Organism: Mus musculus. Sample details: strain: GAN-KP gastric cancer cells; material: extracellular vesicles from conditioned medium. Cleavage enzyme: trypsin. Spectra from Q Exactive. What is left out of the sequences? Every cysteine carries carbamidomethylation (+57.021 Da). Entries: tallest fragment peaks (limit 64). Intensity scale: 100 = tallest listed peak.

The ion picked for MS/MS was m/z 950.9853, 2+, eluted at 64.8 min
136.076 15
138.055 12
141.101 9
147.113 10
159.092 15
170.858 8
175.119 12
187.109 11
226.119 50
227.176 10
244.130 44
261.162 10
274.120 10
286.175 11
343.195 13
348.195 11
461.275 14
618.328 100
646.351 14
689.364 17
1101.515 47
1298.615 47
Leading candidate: GSVVFLGFSGNFAPSWTK
ID confidence: 90%
PTMs: none
Error: +2.2 ppm
Cleavages seen: 6 of 17
Protein: Cell surface hyaluronidase (Cemip2, Q5FWI3)
Protein positions: 1319-1336
Organism: Mus musculus
Neutral mass: 1899.956 Da
Order not shown by the fragments: G1-V3, F5-L6, G7-F12, P14-T17
Fragment assignments:
- y1+, 147.113
- y5+, 618.328
- y6+, 689.364
- y12+, 1298.615
- b3+, 244.130
- b4+, 343.195
- b3-H2O+, 226.119
- int(SV), 187.109
- int(FL), 261.162
- int(SW), 274.120
- int(SVV), 286.175
- Imm-W, 159.092